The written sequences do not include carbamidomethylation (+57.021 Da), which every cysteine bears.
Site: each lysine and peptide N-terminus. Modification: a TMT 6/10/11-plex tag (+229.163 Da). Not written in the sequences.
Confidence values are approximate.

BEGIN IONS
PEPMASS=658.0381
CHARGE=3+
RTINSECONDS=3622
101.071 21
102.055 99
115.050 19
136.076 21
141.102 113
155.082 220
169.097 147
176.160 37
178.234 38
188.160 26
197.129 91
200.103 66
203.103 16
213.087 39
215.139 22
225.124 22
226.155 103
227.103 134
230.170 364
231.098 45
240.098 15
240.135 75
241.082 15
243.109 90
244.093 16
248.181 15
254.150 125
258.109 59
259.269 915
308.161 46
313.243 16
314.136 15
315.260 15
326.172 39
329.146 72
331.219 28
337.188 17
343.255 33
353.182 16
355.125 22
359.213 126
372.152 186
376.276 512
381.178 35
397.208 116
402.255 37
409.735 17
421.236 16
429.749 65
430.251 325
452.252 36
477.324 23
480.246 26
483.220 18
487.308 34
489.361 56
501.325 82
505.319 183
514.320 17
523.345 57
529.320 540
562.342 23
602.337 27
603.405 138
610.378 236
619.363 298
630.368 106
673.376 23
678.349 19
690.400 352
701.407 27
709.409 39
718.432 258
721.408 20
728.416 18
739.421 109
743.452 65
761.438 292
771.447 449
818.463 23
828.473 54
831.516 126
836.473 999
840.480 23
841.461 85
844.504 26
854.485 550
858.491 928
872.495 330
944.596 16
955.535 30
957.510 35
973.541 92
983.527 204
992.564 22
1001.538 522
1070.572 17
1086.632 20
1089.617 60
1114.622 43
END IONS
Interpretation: EAVEITEIPAANEK
Confidence in the match: very strong, 99%
Modified residues: only the fixed ones
Formula: C81[13C]8H148N18[15N]2O29
Cleavages seen: 12 of 13
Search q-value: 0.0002
Neutral mass: 1971.092 Da
Stretches of unproven order: E4-I5
Peak assignments: 376.276 (y1); 505.319 (y2); 619.363 (y3); 690.400 (y4); 761.438 (y5); 858.491 (y6); 429.749 (y6++); 359.213 (b1); 430.251 (b2); 529.320 (b3); 771.447 (b5); 872.495 (b6); 1001.538 (b7); 1114.622 (b8); 487.308 (y2-H2O); 602.337 (y3-NH3); 673.376 (y4-NH3); 337.188 (y4-NH3++); 840.480 (y6-H2O); 841.461 (y6-NH3); 421.236 (y6-NH3++); 854.485 (b6-H2O); 983.527 (b7-H2O); 331.219 (a1); 402.255 (a2); 501.325 (a3); 743.452 (a5); 844.504 (a6); 973.541 (a7); 1086.632 (a8); 141.102 (internal PA-CO); 169.097 (internal PA); 197.129 (internal IT-H2O); 203.103 (internal TE-CO); 213.087 (internal TE-H2O); 215.139 (internal IT); 231.098 (internal TE); 240.135 (internal PAA); 244.093 (internal NE); 483.220 (internal PAANE); 102.055 (immonium E); 230.170 (whole tag)

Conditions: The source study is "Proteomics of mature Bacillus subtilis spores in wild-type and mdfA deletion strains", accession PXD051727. The biological source of the sample is Bacillus subtilis PY79. Sample conditions: strain: PY79; material: mature spores; extract: high pH reversed-phase peptide fraction; fraction: 1. Peptides were produced with trypsin as the protease. Spectra from Orbitrap Fusion.